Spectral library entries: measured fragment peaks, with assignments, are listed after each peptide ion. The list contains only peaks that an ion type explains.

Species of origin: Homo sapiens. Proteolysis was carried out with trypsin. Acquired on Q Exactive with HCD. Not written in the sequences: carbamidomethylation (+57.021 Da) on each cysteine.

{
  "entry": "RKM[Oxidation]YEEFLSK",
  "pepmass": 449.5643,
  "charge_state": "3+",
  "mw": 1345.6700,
  "mz_values": [102.055, 120.081, 129.102, 130.086, 136.076, 147.113, 216.134, 234.145, 285.203, 347.228, 427.197, 428.230, 494.297, 500.731, 605.328, 623.339, 734.371, 752.381, 789.387, 853.388, 936.456, 1000.455],
  "intensity_values": [18, 60, 100, 58, 77, 57, 23, 76, 16, 25, 13, 69, 27, 19, 11, 34, 10, 19, 15, 14, 16, 15],
  "assignment": ["Imm-E", "Imm-F", "y1-H2O", "y1-NH3", "Imm-Y", "y1", "y2-H2O", "y2", "b2", "y3", "b6(2+)", "parent-CH4SO(3+)", "y4", "b7(2+)", "y5-H2O", "y5", "y6-H2O", "y6", "b6-CH4SO", "b6", "b7-CH4SO", "b7"]
}
Confidence: 0.99

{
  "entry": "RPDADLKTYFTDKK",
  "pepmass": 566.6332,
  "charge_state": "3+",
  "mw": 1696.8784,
  "mz_values": [120.081, 129.102, 130.086, 136.075, 147.113, 237.123, 242.186, 244.129, 254.161, 257.197, 265.118, 275.208, 369.188, 440.236, 449.243, 491.282, 538.223, 555.251, 572.324, 638.350, 640.342, 668.335, 712.345, 796.430, 801.413, 884.454, 902.460],
  "intensity_values": [10, 100, 11, 7, 14, 10, 5, 7, 5, 4, 6, 24, 9, 4, 8, 8, 5, 82, 5, 17, 5, 30, 9, 21, 18, 6, 33],
  "assignment": ["Imm-F", "y1-H2O", "y1-NH3", "Imm-Y", "y1", "TY-CO internal", "LK internal", "DK internal", "b2", "y2-H2O", "TY internal", "y2", "b3", "b8-H2O(2+)", "b8(2+)", "y4", "b5-NH3", "b5", "y9(2+)", "y5", "a6", "b6", "b12(2+)", "b7", "y6", "y7-H2O", "y7"]
}
Confidence: 0.99